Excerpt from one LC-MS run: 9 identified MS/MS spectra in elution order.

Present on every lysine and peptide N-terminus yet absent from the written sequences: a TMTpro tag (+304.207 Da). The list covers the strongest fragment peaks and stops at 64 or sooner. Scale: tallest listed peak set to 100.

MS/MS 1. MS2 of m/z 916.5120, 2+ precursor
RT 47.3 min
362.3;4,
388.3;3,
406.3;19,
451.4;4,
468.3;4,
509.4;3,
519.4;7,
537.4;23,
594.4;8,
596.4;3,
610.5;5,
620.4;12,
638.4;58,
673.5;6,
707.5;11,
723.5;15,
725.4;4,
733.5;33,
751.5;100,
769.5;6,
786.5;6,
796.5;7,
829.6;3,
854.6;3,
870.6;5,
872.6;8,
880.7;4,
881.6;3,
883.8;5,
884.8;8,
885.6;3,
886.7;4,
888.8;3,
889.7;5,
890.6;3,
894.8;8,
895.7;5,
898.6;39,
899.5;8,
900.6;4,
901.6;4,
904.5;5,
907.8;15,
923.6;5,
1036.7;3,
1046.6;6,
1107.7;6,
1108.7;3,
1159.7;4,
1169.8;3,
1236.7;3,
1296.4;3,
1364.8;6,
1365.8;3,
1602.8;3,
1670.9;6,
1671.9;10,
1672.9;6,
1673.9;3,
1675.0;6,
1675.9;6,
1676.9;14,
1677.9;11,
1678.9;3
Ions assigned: 673.5 = y6+, 786.5 = y7+ +L, 923.6 = y8+ +H, 1036.7 = y9+ +L, 1107.7 = y10+ +A, 1236.7 = y11+ +E, 1364.8 = y12+ +Q, 468.3 = b1+ +Y, 596.4 = b2+ +Q, 725.4 = b3+ +E, 796.5 = b4+ +A, 1046.6 = b6+ +LH, 1159.7 = b7+ +L, 769.5 = y7-NH3+, 707.5 = b3-H2O+, 907.8 = parent-H2O++, 1108.7 = y10+ iso1, 1365.8 = y12+ iso1
Peptide: YQEALHLGSQLLR (0.90)
Precursor error: -9.9 ppm | Intensity explained: 17% | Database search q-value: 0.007 | Species: Homo sapiens

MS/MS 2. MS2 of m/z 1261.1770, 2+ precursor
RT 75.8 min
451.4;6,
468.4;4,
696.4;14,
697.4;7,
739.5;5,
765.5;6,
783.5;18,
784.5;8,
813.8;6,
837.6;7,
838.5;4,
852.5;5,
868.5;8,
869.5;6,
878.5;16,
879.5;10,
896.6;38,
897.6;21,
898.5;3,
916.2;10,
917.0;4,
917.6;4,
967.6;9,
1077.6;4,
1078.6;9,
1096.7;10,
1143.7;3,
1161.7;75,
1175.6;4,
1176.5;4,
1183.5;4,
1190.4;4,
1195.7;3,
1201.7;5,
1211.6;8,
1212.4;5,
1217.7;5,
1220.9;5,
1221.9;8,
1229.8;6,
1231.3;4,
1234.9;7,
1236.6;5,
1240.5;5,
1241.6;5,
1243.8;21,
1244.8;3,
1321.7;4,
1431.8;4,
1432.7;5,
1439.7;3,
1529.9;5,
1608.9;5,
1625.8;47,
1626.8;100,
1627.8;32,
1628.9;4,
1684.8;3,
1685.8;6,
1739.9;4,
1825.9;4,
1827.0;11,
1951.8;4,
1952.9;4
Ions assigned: 451.4 = y1+ +K, 837.6 = y5+, 1431.8 = y10+, 1625.8 = y12+ +PP, 1825.9 = y14+ +SI, 468.4 = b1+ +Y, 696.4 = b3+ +LD, 783.5 = b4+ +S, 896.6 = b5+ +I, 1684.8 = b12+, 1229.8 = y8-NH3+, 1608.9 = y12-NH3+, 765.5 = b4-H2O+, 878.5 = b5-H2O+, 868.5 = a5+, 697.4 = b3+ iso1, 784.5 = b4+ iso1, 838.5 = y5+ iso1, 879.5 = b5-H2O+ iso1, 897.6 = b5+ iso1
Peptide: YLDSIPPGQYMDSSLVK (0.90)
Precursor error: -1.5 ppm | Intensity explained: 35% | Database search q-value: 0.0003 | Species: Homo sapiens

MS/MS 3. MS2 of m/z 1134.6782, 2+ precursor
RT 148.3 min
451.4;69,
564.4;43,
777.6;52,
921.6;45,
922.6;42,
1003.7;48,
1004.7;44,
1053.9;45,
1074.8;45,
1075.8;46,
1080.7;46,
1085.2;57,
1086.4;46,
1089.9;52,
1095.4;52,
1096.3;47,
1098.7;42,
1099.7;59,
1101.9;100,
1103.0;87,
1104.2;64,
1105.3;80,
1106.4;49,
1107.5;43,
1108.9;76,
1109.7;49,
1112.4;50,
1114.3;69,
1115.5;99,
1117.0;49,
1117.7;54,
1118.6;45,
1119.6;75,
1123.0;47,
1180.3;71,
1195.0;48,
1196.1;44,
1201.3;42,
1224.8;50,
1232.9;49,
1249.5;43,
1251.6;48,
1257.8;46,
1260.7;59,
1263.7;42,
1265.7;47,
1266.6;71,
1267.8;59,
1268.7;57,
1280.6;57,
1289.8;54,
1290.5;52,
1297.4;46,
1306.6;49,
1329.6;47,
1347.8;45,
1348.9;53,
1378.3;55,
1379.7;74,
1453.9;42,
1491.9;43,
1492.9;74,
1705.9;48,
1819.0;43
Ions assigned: 451.4 = y1+ +K, 564.4 = y2+ +L, 777.6 = y4+ +NV, 1003.7 = y6+ +LI, 1347.8 = y9+ +TQD, 921.6 = b5+, 1265.7 = b8+ +TQD, 1491.9 = b10+ +LI
Peptide: IQLFDTQDLINVLK (0.99)
Precursor error: +1.4 ppm | Intensity explained: 11% | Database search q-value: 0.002 | Species: Homo sapiens

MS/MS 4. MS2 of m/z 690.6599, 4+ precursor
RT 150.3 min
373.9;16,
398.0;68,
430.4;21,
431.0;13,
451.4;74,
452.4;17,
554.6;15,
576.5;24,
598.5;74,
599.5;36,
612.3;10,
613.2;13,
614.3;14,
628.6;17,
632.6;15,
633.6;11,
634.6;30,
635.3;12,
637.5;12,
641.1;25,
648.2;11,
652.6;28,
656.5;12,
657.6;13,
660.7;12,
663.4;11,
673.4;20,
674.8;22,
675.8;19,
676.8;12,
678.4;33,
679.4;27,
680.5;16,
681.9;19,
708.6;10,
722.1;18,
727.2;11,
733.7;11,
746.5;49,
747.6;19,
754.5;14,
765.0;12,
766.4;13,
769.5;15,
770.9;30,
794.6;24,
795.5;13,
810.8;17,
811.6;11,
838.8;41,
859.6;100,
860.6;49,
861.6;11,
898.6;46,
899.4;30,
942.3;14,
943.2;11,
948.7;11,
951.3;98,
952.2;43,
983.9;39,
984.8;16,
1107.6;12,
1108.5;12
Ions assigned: 451.4 = y1+ +K, 598.5 = y2+ +F, 794.6 = y4+ +PV, 398.0 = y4++, 733.7 = y10++, 838.8 = y12++ +PL, 951.3 = y14++ +PQ, 576.5 = b3+ +SAI, 746.5 = b5+ +LG, 859.6 = b6+ +L, 648.2 = b10++, 983.9 = b16++, 452.4 = y1+ iso1, 599.5 = y2+ iso1, 747.6 = b5+ iso1, 795.5 = y4+ iso1, 860.6 = b6+ iso1
Peptide: SAILGLPQPLLELNDSPVFK (0.99)
Precursor error: -0.9 ppm | Intensity explained: 47% | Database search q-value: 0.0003 | Species: Homo sapiens

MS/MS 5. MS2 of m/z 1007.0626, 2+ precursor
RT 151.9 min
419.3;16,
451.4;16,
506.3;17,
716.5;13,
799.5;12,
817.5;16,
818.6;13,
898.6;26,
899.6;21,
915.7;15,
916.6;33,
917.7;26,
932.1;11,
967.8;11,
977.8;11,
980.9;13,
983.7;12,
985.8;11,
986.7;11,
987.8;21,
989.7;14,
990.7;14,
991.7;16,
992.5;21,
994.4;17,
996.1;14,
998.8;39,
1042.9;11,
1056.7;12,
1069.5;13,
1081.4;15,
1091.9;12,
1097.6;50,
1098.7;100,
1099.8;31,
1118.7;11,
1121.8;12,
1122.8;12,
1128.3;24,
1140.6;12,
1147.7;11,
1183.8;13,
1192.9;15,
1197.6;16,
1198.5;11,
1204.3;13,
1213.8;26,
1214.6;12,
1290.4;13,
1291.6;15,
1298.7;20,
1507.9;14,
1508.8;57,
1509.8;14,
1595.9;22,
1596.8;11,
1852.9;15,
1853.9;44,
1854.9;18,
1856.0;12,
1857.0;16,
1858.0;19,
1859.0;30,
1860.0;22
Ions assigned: 1097.6 = y9+, 1507.9 = y13+, 419.3 = b1+ +N, 506.3 = b2+ +S, 716.5 = b4+ +PL, 817.5 = b5+ +T, 916.6 = b6+ +V, 1291.6 = b9+ +PMF, 799.5 = b5-H2O+, 898.6 = b6-H2O+
Peptide: NSPLTVPMFLSLFSR (0.90)
Precursor error: +0.8 ppm | Intensity explained: 17% | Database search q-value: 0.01 | Species: Homo sapiens

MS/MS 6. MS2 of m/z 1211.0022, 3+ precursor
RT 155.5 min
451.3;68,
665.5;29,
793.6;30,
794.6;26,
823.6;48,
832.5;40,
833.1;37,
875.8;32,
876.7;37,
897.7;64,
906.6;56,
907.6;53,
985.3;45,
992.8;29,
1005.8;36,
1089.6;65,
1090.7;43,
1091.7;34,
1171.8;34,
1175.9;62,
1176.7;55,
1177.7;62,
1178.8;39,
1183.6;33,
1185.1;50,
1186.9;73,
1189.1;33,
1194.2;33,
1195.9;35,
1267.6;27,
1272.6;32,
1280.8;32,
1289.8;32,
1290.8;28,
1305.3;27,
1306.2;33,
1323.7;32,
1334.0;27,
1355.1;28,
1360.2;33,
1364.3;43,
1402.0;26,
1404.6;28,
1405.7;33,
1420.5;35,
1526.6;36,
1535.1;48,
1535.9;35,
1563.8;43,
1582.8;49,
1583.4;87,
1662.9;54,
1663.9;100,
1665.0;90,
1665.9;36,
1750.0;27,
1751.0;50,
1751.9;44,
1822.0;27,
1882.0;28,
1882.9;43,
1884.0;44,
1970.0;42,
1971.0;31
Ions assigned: 451.3 = y1+ +K, 665.5 = y3+ +TL, 793.6 = y4+ +Q, 906.6 = y5+ +L, 1005.8 = y6+ +V, 1175.9 = y8+ +GL, 1662.9 = y12+, 1750.0 = y13+ +S, 875.8 = y13++, 1171.8 = y19++, 1089.6 = b8+, 1289.8 = b10+ +SL, 1404.6 = b11+ +D, 1663.9 = b14+ +SAT, 832.5 = b14++, 1882.0 = b16+ +FA, 985.3 = b17++ +S, 823.6 = b14-H2O++, 1090.7 = b8+ iso1, 1290.8 = b10+ iso1, 1665.0 = b14+ iso1
Peptide: ASGSLQQLSLDSATFASPQDFGLVLQTLK (0.90)
Precursor error: +1.3 ppm | Intensity explained: 36% | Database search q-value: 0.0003 | Species: Homo sapiens

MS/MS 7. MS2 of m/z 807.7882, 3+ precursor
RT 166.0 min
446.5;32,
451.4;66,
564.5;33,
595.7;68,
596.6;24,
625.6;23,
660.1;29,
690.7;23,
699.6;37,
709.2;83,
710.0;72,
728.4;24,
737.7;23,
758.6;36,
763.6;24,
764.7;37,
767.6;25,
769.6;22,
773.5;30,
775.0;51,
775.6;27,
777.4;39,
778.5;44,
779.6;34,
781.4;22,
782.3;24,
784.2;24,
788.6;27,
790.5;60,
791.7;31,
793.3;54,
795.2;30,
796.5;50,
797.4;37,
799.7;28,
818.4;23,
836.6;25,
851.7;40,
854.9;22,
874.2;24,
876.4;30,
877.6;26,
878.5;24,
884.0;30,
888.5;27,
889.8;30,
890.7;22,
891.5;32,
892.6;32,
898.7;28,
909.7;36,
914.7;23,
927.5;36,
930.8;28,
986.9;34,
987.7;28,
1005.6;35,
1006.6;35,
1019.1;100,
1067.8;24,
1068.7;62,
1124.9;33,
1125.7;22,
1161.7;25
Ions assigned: 777.4 = y6+, 876.4 = y7+ +V, 1005.6 = y8+ +E, 737.7 = y12++, 778.5 = b4+, 891.5 = b5+ +L, 709.2 = b10++, 773.5 = b11++ +E, 1067.8 = b16++
Peptide: TMQLLGQLQVEVENFVLR (0.90)
Precursor error: +0.2 ppm | Intensity explained: 15% | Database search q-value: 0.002 | Species: Homo sapiens

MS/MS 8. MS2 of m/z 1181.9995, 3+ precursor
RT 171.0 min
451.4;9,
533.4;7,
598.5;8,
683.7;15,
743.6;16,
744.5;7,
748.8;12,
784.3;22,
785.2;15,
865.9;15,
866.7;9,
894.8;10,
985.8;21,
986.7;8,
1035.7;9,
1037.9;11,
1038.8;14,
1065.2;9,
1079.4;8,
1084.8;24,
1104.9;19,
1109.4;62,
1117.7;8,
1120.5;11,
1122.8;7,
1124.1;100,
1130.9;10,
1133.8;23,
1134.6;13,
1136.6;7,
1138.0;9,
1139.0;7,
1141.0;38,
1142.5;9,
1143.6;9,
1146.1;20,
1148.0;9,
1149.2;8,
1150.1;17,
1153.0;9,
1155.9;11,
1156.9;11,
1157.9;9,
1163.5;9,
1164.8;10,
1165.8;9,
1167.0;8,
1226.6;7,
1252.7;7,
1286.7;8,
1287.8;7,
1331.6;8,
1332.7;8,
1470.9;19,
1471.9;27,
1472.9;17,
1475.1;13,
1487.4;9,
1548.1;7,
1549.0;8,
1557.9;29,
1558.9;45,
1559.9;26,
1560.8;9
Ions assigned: 451.4 = y1+ +K, 598.5 = y2+ +F, 1286.7 = y8+, 1470.9 = y10+ +PS, 1557.9 = y11+ +S, 1252.7 = y20++, 533.4 = b2+ +EV, 743.6 = b4+ +PL, 865.9 = b13++, 1037.9 = b17++, 1035.7 = y6-NH3+, 1549.0 = b12-H2O+, 1120.5 = b8-H2O+ or b19-H2O++, 744.5 = b4+ iso1, 1287.8 = y8+ iso1
Peptide: EVPLPSNPILMAYGSISPSAYVLEIFK (0.90)
Precursor error: +4.8 ppm | Intensity explained: 18% | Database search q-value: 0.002 | Species: Homo sapiens

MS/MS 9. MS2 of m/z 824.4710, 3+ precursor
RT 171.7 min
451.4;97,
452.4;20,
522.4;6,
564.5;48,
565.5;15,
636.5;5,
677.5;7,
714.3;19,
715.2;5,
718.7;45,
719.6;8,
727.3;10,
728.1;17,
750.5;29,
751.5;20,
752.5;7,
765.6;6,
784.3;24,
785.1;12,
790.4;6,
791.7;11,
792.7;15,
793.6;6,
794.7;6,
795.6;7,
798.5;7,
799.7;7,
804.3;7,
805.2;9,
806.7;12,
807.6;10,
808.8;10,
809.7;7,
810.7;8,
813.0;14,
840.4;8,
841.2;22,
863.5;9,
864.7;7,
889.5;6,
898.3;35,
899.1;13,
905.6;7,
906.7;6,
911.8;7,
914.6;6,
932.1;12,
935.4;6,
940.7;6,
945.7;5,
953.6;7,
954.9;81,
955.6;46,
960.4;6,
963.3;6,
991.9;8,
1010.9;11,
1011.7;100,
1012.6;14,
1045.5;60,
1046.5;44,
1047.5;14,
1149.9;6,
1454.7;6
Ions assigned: 451.4 = y1+ +K, 564.5 = y2+ +L, 677.5 = y3+ +L, 792.7 = y4+ +D, 905.6 = y5+ +I, 714.3 = y10++, 914.6 = b4+, 1045.5 = b5+ +M, 727.3 = b9++, 784.3 = b10++ +L, 898.3 = b12++ +ID, 954.9 = b13++ +L, 1010.9 = b14++ +L, 636.5 = b2-H2O+, 718.7 = b9-H2O++, 945.7 = b13-H2O++, 452.4 = y1+ iso1, 565.5 = y2+ iso1, 793.6 = y4+ iso1, 1046.5 = b5+ iso1
Peptide: YWEMMPPTILIDLLK (0.99)
Precursor error: +1.9 ppm | Intensity explained: 51% | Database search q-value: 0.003 | Species: Homo sapiens

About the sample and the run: The sample was prepared from Homo sapiens. Conditions of this sample: strain: HEK293T; material: cultured cells; extract: AHA-labelled newly synthesized proteins, streptavidin enrichment. Cleaved with trypsin. Setup: Orbitrap Fusion Lumos, CID. Fragment masses are of low resolution, good to about 0.5 m/z.